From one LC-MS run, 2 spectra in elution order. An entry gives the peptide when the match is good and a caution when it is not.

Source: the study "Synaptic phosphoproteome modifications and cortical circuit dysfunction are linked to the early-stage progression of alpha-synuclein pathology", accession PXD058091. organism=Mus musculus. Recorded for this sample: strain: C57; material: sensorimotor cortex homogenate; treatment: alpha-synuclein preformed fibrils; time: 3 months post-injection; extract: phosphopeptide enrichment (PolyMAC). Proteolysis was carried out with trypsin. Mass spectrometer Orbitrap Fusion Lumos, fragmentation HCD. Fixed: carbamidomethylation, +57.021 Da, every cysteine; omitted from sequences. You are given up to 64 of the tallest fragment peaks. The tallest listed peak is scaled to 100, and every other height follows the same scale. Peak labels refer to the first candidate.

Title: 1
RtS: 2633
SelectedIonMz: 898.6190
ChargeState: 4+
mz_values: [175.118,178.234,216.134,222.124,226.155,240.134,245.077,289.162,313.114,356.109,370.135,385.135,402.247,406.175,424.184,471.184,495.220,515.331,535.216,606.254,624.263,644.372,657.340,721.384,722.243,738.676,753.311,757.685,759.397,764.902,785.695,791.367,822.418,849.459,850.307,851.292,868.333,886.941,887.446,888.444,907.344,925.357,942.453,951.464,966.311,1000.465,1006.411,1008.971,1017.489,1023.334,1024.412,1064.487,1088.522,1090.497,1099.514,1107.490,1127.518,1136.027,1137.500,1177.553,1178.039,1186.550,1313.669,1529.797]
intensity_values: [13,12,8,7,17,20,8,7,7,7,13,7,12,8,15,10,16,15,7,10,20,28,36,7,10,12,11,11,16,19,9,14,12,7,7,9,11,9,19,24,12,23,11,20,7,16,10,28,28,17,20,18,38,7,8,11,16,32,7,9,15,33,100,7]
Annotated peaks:
175.118	y1
289.162	y2
402.247	y3
515.331	y4
644.372	y5
759.397	y6
888.444	y7
1017.489	y8
1088.522	y9
1313.669	y11
657.340	y11²⁺
721.384	y12²⁺
764.902	y13²⁺
822.418	y14²⁺
886.941	y15²⁺
951.464	y16²⁺
1008.971	y17²⁺
240.134	b2
722.243	b6
851.292	b7
966.311	b8
1023.334	b9
1000.465	y8-NH3
942.453	y16-H2O²⁺
1064.487	y18-NH3²⁺
1136.027	y20-H3PO4²⁺
1186.550	y21-H3PO4²⁺
222.124	b2-H2O
424.184	b4-H3PO4
495.220	b5-H3PO4
624.263	b6-H3PO4
753.311	b7-H3PO4
868.333	b8-H3PO4
925.357	b9-H3PO4
1024.412	b10-H3PO4
216.134	int(SK)
226.155	int(KP)
245.077	int(ED)
887.446	y15²⁺+i
Sequences that fit:
1. (-17.03)-QKS(+79.97)DAEEDGVTGS(+79.97)QDEEDSKPKAEEDEILNR	0.90
2. (-17.03)-QKS(+79.97)DAEEDGVT(+79.97)GSQDEEDSKPKAEEDEILNR	0.10
The peaks do not settle the modification site.
Mass error: +0.3 ppm | Residues whose order the peaks leave open: Q1-K2, S3-E6, V10-Q14, P21-K22

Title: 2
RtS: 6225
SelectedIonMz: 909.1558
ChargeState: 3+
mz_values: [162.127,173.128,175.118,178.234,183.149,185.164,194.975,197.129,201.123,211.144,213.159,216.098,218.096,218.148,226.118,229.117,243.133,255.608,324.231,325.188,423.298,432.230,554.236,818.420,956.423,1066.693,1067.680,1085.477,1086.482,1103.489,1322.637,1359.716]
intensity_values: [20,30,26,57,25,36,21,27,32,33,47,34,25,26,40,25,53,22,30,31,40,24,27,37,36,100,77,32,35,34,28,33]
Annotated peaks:
218.148	y2
1066.693	y10
554.236	b5
956.423	b9
1103.489	b10
201.123	y2-NH3
1085.477	b10-H2O
324.231	int(PLL)
423.298	int(VPLL)
1086.482	b10-H2O+i
Sequences that fit:
1. AVMDHISDSFLETNVPLLVLIEAAK	0.60
2. something unlisted	0.40